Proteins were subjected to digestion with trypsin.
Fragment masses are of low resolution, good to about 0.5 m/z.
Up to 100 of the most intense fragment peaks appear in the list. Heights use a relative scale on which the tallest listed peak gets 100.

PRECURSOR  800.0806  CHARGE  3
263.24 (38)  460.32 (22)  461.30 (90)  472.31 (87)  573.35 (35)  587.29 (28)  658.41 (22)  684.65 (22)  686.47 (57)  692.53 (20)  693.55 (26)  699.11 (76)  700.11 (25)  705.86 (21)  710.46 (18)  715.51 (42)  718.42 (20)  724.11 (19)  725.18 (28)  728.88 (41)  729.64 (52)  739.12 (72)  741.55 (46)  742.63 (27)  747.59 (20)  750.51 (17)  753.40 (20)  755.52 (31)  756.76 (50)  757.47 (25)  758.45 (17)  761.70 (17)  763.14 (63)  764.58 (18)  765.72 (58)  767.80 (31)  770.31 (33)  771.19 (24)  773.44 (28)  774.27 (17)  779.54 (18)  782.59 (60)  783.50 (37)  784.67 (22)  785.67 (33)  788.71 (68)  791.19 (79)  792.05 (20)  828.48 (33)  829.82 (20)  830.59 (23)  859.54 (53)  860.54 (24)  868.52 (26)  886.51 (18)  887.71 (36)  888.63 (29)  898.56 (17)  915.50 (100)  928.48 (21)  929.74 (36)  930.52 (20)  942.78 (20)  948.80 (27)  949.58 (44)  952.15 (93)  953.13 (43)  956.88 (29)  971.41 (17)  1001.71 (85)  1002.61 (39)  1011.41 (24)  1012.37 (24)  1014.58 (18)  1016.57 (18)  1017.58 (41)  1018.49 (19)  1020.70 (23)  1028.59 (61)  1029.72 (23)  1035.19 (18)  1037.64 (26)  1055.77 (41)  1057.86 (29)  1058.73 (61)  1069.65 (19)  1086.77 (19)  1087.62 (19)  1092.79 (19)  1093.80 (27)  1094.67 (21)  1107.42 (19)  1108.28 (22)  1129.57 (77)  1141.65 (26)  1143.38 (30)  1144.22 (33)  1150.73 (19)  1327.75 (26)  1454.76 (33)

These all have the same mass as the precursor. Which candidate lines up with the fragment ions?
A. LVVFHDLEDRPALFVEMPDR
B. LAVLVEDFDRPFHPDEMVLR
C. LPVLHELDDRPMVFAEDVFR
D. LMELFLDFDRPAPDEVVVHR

Which one? B, LAVLVEDFDRPFHPDEMVLR. Matches (b and y ions) = 4 for A, 13 for B, 4 for C and 6 for D.

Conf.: high
What each peak is:
m/z 699.11: y11++
m/z 705.86: y17+++
m/z 756.76: y12++
m/z 770.31: b13++
m/z 829.82: y13++
m/z 859.54: y7
m/z 860.54: y7 isotope
m/z 887.71: y14++
m/z 952.15: y15++
m/z 1001.71: y16++
m/z 1107.42: y18++
m/z 1143.38: y19++ or y9